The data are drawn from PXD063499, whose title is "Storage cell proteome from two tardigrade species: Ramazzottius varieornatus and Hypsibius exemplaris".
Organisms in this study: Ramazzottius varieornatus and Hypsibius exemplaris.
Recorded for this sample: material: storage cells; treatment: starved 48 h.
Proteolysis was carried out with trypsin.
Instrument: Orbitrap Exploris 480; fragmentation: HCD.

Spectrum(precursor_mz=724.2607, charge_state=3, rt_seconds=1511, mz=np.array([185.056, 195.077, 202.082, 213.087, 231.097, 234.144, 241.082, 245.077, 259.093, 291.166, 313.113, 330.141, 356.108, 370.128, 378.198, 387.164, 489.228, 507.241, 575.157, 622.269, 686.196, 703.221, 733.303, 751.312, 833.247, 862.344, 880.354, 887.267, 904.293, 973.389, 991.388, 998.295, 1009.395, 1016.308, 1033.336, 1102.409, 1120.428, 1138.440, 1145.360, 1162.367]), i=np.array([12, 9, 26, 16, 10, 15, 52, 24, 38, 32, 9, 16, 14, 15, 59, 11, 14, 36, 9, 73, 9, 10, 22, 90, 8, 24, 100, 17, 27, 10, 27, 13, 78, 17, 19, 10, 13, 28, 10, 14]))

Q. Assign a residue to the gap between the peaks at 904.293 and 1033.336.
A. Peak-to-peak difference 129.043; matches glutamate (E), residue mass 129.043.

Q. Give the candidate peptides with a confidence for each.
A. SNQGGDDDDEEEEEDESGSK, probability 99%

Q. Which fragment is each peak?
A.
| m/z | ion |
|---|---|
| 234.144 | y_2 |
| 291.166 | y_3 |
| 378.198 | y_4 |
| 507.241 | y_5 |
| 622.269 | y_6 |
| 751.312 | y_7 |
| 880.354 | y_8 |
| 1009.395 | y_9 |
| 1138.440 | y_10 |
| 202.082 | b_2 |
| 330.141 | b_3 |
| 387.164 | b_4 |
| 904.293 | b_9 |
| 1033.336 | b_10 |
| 489.228 | y_5-H2O |
| 733.303 | y_7-H2O |
| 862.344 | y_8-H2O |
| 991.388 | y_9-H2O |
| 1120.428 | y_10-H2O |
| 185.056 | b_2-NH3 |
| 313.113 | b_3-NH3 |
| 887.267 | b_9-NH3 |
| 1016.308 | b_10-NH3 |
| 1145.360 | b_11-NH3 |
| 231.097 | int EE-CO |
| 241.082 | int EE-H2O |
| 245.077 | int DE |
| 259.093 | int EE |